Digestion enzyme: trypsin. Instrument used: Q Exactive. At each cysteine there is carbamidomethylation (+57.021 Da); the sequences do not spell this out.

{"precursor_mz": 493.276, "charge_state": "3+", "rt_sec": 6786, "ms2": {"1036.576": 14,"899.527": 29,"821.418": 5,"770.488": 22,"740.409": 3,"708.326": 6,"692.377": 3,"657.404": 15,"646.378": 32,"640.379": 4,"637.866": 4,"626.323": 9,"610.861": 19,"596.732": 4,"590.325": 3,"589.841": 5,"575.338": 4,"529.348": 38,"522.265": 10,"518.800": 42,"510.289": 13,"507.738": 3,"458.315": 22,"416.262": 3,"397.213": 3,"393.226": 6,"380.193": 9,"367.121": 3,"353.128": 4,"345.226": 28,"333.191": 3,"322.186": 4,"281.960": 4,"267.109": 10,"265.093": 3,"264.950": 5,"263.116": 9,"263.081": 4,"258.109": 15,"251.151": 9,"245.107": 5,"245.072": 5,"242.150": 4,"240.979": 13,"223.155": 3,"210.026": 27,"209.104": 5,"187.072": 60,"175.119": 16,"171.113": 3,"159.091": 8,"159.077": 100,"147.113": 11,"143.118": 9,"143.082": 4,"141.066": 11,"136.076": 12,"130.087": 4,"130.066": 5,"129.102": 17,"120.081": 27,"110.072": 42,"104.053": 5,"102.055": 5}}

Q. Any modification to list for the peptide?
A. Nope.

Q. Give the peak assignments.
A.
y3 +GRL 345.226
y4 +L 458.315
y5 +A 529.348
y6 +Q 657.404
y7 +L 770.488
y8 +E 899.527
y9 +H 1036.576
y9++ 518.800
y10++ +L 575.338
y11++ +A 610.861
y12++ +A 646.378
b2 +DA 187.072
b3 +A 258.109
b7 708.326
b8 +L 821.418
y6-NH3 640.379
y9-NH3++ 510.289
y12-NH3++ 637.866
a2 159.077
AA internal 143.082
LG-CO internal 143.118
LG internal 171.113
LH-CO internal 223.155
LQ internal 242.150
LH internal 251.151
HE internal 267.109
ALH internal 322.186
LHE internal 380.193
AALH internal 393.226
Imm-E 102.055
Imm-H 110.072

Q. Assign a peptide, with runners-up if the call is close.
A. DAAALHELQALGRL
Chance of being right: 99%
Next best: none in contention

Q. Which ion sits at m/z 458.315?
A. Peak at m/z 458.315, assigned y4: the last 4 residues (LGRL), charge 1+.